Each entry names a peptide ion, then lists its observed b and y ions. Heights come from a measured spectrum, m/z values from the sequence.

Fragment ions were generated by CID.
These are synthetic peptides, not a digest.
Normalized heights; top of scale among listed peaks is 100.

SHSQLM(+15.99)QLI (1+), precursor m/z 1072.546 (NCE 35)
440.189 4 b4+
520.280 1 y4+
553.273 14 b5+
633.364 2 y5+
700.308 19 b6+
761.423 2 y6+
828.367 27 b7+
848.455 7 y7+
941.451 100 b8+
985.514 2 y8+

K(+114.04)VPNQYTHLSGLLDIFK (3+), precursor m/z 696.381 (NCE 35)
294.181 1 y2+
342.214 14 b2+
407.265 3 y3+
503.303 1 y9++
522.292 1 y4+
541.773 1 b8++
571.832 2 y10++
598.315 3 b9++
622.356 1 y11++
635.376 1 y5+
641.831 3 b10++
670.341 3 b11++
681.368 4 b5+
726.883 2 b12++
767.917 2 y13++
783.425 1 b13++
805.482 4 y7+
840.939 2 b14++
873.465 100 y15++
892.514 7 y8+
897.481 2 b15++
922.999 2 y16++
971.015 1 b16++
1005.598 3 y9+
1142.657 2 y10+
1339.675 1 b11+

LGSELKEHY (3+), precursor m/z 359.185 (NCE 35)
171.113 2 b2+
182.081 3 y1+
345.184 21 y5++
387.187 2 b4+
448.183 4 y3+
453.222 11 y7++
481.733 100 y8++

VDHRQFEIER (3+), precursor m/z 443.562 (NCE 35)
175.119 4 y1+
215.103 4 b2+
304.162 4 y2+
318.664 6 b5++
352.162 3 b3+
392.198 10 b6++
411.211 30 y6++
417.246 30 y3+
456.720 12 b7++
489.262 23 y7++
513.262 3 b8++
546.288 10 y4+
557.791 100 y8++
577.783 7 b9++
615.305 46 y9++
693.357 4 y5+

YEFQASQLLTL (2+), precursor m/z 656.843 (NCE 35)
233.150 33 y2+
293.113 3 b2+
346.234 9 y3+
440.182 9 b3+
459.318 9 y4+
568.240 24 b4+
587.376 39 y5+
639.277 100 b5+
674.408 30 y6+
726.309 30 b6+
745.445 12 y7+
854.368 21 b7+
873.504 33 y8+
967.452 21 b8+
1080.536 55 b9+
1181.584 12 b10+